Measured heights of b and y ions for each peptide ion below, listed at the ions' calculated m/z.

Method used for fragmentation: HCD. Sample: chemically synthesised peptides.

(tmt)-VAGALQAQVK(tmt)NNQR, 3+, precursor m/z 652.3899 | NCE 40
175.119; 98.00 <y1>
303.178; 14.00 <y2>
329.239; 62.99 <b1>
400.276; 30.00 <b2>
417.220; 91.02 <y3>
457.297; 38.99 <b3>
528.334; 100.00 <b4>
531.263; 17.00 <y4>
558.328; 12.00 <y7 2+>
593.846; 9.00 <y8 2+>
641.418; 64.01 <b5>
712.953; 12.00 <b10 2+>
714.418; 10.00 <y10 2+>
769.477; 37.01 <b6>
778.447; 13.00 <y12 2+>
813.966; 25.00 <y13 2+>
826.996; 10.00 <b12 2+>
840.514; 28.00 <b7>
888.521; 16.00 <y5>
891.025; 17.00 <b13 2+>
968.573; 18.01 <b8>
987.590; 14.00 <y6>
1115.648; 11.00 <y7>
1186.685; 17.00 <y8>
1314.744; 12.00 <y9>

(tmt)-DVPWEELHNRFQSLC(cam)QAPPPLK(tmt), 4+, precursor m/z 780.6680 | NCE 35
293.710; 34.01 <y3 2+>
342.236; 100.00 <y4 2+>
345.197; 35.01 <b1>
376.276; 38.99 <y1>
390.763; 68.99 <y5 2+>
444.266; 34.01 <b2>
489.360; 21.00 <y2>
502.595; 1.00 <b10 3+>
541.318; 3.00 <b3>
551.618; 2.00 <b11 3+>
586.413; 87.99 <y3>
594.304; 13.00 <b12 3+>
618.317; 5.00 <b8 2+>
623.314; 21.00 <b13 3+>
661.009; 6.00 <b14 3+>
675.338; 2.00 <b9 2+>
683.465; 85.01 <y4>
714.353; 8.00 <b15 3+>
727.398; 13.00 <b4>
753.389; 6.00 <b10 2+>
757.039; 12.00 <b16 3+>
780.718; 12.00 <b17 3+>
826.923; 4.00 <b11 2+>
851.555; 4.00 <y6>
856.440; 9.00 <b5>
890.952; 12.00 <b12 2+>
934.468; 11.00 <b13 2+>
985.483; 11.00 <b6>
991.010; 18.01 <b14 2+>
1071.025; 9.00 <b15 2+>
1098.567; 6.00 <b7>
1135.055; 18.01 <b16 2+>
1170.573; 9.00 <b17 2+>
1235.626; 2.00 <b8>

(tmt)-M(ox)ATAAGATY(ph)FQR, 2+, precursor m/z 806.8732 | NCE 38
175.119; 100.00 <y1>
303.178; 13.00 <y2>
377.206; 27.00 <b1>
448.243; 12.00 <b2>
450.246; 11.00 <y3>
549.290; 9.00 <b3>
620.328; 11.00 <b4>
691.365; 11.00 <b5>
693.276; 17.00 <y4>
748.386; 8.00 <b6>
794.323; 12.00 <y5>
819.423; 8.00 <b7>
865.360; 14.00 <y6>
920.471; 6.00 <b8>
922.382; 31.01 <y7>
993.419; 30.00 <y8>
1064.456; 42.99 <y9>
1163.500; 3.00 <b9>
1165.504; 23.00 <y10>
1236.541; 29.00 <y11>

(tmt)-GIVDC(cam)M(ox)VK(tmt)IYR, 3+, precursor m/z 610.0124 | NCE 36
175.119; 47.24 <y1>
287.192; 10.99 <b1>
338.182; 7.69 <y2>
400.276; 24.17 <b2>
404.766; 3.30 <y4 2+>
451.266; 6.59 <y3>
454.300; 6.59 <y5 2+>
499.344; 18.68 <b3>
607.833; 20.87 <y7 2+>
614.371; 100.00 <b4>
689.385; 10.99 <b8 2+>
745.927; 8.79 <b9 2+>
774.402; 14.28 <b5>
808.524; 5.49 <y4>
827.459; 7.69 <b10 2+>
907.593; 4.39 <y5>
921.437; 4.39 <b6>
1020.506; 1.10 <b7>

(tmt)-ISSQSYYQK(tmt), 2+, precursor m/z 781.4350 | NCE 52
343.254; 100.00 <b1>
376.276; 38.99 <y1>
430.286; 58.98 <b2>
504.334; 15.00 <y2>
517.318; 30.00 <b3>
645.377; 32.01 <b4>
667.398; 6.00 <y3>
732.409; 20.00 <b5>
830.461; 2.00 <y4>
895.472; 2.00 <b6>

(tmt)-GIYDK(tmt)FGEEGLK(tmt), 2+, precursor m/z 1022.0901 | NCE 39
287.192; 52.00 <b1>
376.276; 83.98 <y1>
400.276; 39.99 <b2>
489.360; 14.00 <y2>
546.381; 43.99 <y3>
563.339; 20.00 <b3>
620.361; 4.00 <b7 2+>
675.424; 23.00 <y4>
678.366; 100.00 <b4>
683.411; 40.99 <y8 2+>
749.403; 9.00 <b9 2+>
777.914; 8.00 <b10 2+>
804.466; 8.00 <y5>
861.488; 32.01 <y6>
1008.556; 23.00 <y7>
1035.624; 23.00 <b5>
1182.692; 8.00 <b6>
1365.814; 11.00 <y8>
1368.756; 7.00 <b8>

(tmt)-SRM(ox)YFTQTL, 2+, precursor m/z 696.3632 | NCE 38
132.102; 50.00 <y1>
233.150; 100.00 <y2>
317.202; 10.42 <b1>
361.208; 10.42 <y3>
392.205; 8.33 <b4 2+>
462.256; 43.75 <y4>
465.739; 10.42 <b5 2+>
473.303; 18.75 <b2>
516.263; 16.66 <b6 2+>
580.292; 43.75 <b7 2+>
620.339; 4.17 <b3>
630.816; 16.66 <b8 2+>
783.402; 2.08 <b4>
930.471; 2.08 <b5>
1031.518; 4.17 <b6>
1159.577; 4.17 <b7>

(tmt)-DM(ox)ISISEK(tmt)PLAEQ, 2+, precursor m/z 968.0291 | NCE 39
147.076; 14.00 <y1>
276.119; 3.00 <y2>
345.197; 100.00 <b1>
347.156; 5.00 <y3>
460.240; 1.00 <y4>
492.233; 18.01 <b2>
557.293; 21.00 <y5>
605.317; 6.00 <b3>
689.886; 9.00 <b8 2+>
692.349; 7.00 <b4>
738.413; 2.00 <b9 2+>
794.955; 4.00 <b10 2+>
805.433; 3.00 <b5>
830.473; 3.00 <b11 2+>
892.465; 2.00 <b6>
894.995; 2.00 <b12 2+>
914.551; 11.00 <y6>
1021.507; 3.00 <b7>
1043.593; 3.00 <y7>
1130.625; 11.00 <y8>
1243.710; 4.00 <y9>
1330.742; 5.00 <y10>
1443.826; 2.00 <y11>

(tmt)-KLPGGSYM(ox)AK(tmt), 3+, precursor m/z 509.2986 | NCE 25
297.678; 28.00 <y3 2+>
341.726; 7.00 <b5 2+>
376.276; 50.98 <y1>
379.209; 29.00 <y4 2+>
385.242; 12.00 <b6 2+>
422.725; 10.00 <y5 2+>
447.313; 89.01 <y2>
466.774; 36.01 <b7 2+>
471.349; 91.99 <b2>
528.273; 100.00 <y8 2+>
540.292; 39.99 <b8 2+>
575.810; 18.01 <b9 2+>
594.348; 70.02 <y3>
625.423; 8.00 <b4>
682.445; 15.00 <b5>
769.477; 24.00 <b6>
932.540; 7.00 <b7>

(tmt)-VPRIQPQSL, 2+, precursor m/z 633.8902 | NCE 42
132.102; 12.00 <y1>
219.134; 13.00 <y2>
329.239; 100.00 <b1>
347.193; 5.00 <y3>
348.242; 6.00 <b4 2+>
412.271; 26.00 <b5 2+>
426.291; 2.00 <b2>
444.245; 27.00 <y4>
460.798; 10.00 <b6 2+>
524.827; 20.00 <b7 2+>
568.343; 8.00 <b8 2+>
572.304; 2.00 <y5>
582.393; 6.00 <b3>
695.477; 8.00 <b4>
823.535; 8.00 <b5>
841.489; 1.00 <y7>
938.542; 43.99 <y8>
1048.646; 2.00 <b7>

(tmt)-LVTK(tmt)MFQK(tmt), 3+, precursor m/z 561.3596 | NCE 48
343.254; 100.00 <b1>
376.276; 35.01 <y1>
442.323; 46.00 <b2>
450.818; 9.00 <b4 2+>
504.334; 20.00 <y2>
543.370; 21.00 <b3>
570.354; 2.00 <y5 2+>
620.878; 2.00 <y6 2+>
651.403; 18.01 <y3>
670.412; 1.00 <y7 2+>
782.443; 13.00 <y4>

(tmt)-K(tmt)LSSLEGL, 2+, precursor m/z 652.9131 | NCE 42
132.102; 17.00 <y1>
189.123; 14.00 <y2>
318.166; 2.00 <y3>
437.792; 100.00 <b4 2+>
494.334; 31.01 <b5 2+>
558.855; 35.01 <b6 2+>
587.366; 7.00 <b7 2+>
587.428; 8.00 <b1>
700.512; 4.00 <b2>
787.544; 5.00 <b3>
874.576; 7.00 <b4>
987.660; 2.00 <b5>
1116.703; 2.00 <b6>

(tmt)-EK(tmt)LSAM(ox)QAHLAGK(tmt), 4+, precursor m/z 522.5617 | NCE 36
358.739; 2.35 <b2 2+>
359.213; 1.18 <b1>
376.276; 9.41 <y1>
377.742; 9.41 <y5 2+>
413.261; 1.18 <y6 2+>
415.281; 3.53 <b3 2+>
433.297; 41.19 <y2>
458.797; 5.88 <b4 2+>
490.943; 17.65 <b9 3+>
494.316; 24.71 <b5 2+>
504.334; 100.00 <y3>
528.638; 2.35 <b10 3+>
552.317; 1.18 <b11 3+>
567.833; 20.00 <b6 2+>
571.324; 1.18 <b12 3+>
617.418; 51.76 <y4>
631.863; 35.30 <b7 2+>
667.381; 38.82 <b8 2+>
735.911; 3.53 <b9 2+>
754.477; 9.41 <y5>
825.514; 1.18 <y6>

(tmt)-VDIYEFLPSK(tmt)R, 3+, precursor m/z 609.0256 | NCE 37
175.119; 29.00 <y1>
266.692; 3.00 <y2 2+>
310.208; 2.00 <y3 2+>
329.239; 17.00 <b1>
358.734; 37.01 <y4 2+>
415.276; 10.00 <y5 2+>
444.266; 58.98 <b2>
488.811; 71.00 <y6 2+>
553.332; 6.00 <y7 2+>
557.350; 41.99 <b3>
619.409; 3.00 <y3>
634.864; 16.00 <y8 2+>
691.406; 54.98 <y9 2+>
716.462; 68.99 <y4>
720.413; 39.99 <b4>
748.919; 40.99 <y10 2+>
825.979; 30.00 <b10 2+>
829.546; 13.00 <y5>
849.456; 100.00 <b5>
976.614; 12.00 <y6>
996.524; 40.99 <b6>
1105.657; 8.00 <y7>
1109.608; 16.00 <b7>
1268.720; 6.00 <y8>
1496.831; 3.00 <y10>